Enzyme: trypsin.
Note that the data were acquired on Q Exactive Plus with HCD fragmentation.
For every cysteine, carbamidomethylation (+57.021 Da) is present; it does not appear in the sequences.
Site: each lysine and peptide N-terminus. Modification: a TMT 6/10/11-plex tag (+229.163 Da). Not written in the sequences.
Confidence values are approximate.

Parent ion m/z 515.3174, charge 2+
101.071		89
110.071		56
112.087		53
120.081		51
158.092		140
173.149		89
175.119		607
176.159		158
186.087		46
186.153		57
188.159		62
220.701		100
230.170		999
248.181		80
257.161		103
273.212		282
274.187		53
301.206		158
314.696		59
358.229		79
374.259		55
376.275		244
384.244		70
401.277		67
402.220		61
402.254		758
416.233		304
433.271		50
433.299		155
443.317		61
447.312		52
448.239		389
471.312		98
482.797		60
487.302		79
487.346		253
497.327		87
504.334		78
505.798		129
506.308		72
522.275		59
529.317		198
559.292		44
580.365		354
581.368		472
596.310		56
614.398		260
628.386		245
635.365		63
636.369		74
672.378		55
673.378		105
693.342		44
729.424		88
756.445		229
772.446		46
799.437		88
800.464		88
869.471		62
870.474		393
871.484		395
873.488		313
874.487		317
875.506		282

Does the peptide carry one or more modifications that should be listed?
Nope.

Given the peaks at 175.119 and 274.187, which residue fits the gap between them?
The distance between the peaks is 99.068, which fits the residue mass of valine (V), 99.068.

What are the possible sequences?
{"ADLVQVR": 0.99}

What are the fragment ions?
175.12 y1 | 274.19 y2 | 614.40 y5 | 729.42 y6 | 301.21 b1 | 416.23 b2 | 529.32 b3 | 628.39 b4 | 756.45 b5 | 158.09 y1-NH3 | 257.16 y2-NH3 | 273.21 a1 | 506.31 precursor-H2O²⁺ | 101.07 immonium Q | 112.09 immonium R-NH3 | 230.17 cleaved tag

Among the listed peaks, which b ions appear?
b1, b2, b3, b4 and b5.

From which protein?
Alpha-D-ribose 1-methylphosphonate 5-triphosphate diphosphatase (E8L03_02955, A0ABX6NDS3), residues 354 to 360 (not unique: other genes encoding it, 1).

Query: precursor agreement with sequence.
From the calculated m/z, 515.3163, an error of +2.1 ppm follows.

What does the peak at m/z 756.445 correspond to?
Peak m/z 756.445 -> b5: the first 5 residues (ADLVQ), charge 1+.